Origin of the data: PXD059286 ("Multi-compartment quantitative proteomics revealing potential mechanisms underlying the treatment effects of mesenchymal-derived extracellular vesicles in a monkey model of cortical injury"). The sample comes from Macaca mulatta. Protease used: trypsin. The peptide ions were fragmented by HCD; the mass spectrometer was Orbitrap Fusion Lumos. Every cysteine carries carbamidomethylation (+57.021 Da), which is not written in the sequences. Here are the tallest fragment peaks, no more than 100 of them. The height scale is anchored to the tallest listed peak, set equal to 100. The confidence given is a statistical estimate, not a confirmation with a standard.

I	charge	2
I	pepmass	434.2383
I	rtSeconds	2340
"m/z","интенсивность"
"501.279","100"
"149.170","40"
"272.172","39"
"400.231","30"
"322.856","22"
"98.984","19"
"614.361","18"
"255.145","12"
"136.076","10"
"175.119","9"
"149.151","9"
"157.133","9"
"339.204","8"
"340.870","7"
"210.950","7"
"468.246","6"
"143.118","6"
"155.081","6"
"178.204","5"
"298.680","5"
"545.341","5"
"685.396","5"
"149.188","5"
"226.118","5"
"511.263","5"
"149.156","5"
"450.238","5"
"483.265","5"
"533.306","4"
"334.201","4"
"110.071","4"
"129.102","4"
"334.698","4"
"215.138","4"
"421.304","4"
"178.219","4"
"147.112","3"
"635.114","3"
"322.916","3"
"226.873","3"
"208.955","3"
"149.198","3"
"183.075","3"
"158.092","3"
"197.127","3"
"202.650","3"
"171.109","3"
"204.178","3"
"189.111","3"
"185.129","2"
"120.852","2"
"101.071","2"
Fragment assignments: y1 +R (175.119), y2 +P (272.172), y3 +Q (400.231), y4 +T (501.279), y5 +L (614.361), y6 +A (685.396), b2 +[Gln->pyro-Glu]-QA (183.075), b5 +ALT (468.246), y1-17 (158.092), y2-17 (255.145), y4-18 (483.265), y5-18(2+) (298.680), y6-18(2+) (334.201), b5-18 (450.238), a2 (155.081), a3 (226.118), internal AL-28 (157.133), internal AL (185.129), internal LT-18 (197.127), internal LT (215.138), immonium Q (101.071)
Best match: [Gln->pyro-Glu]-QAALTQPR
P(correct): 0.99
Modified residues: cyclisation to pyroglutamate on the N-terminus | Formula: C37H62N12O12 | Monoisotopic mass: 866.4610 Da | Explained intensity: 56% | Cleavages seen: 6 of 7 | Measured neutral mass: 866.462 Da | Order not shown by the fragments: Q1-A2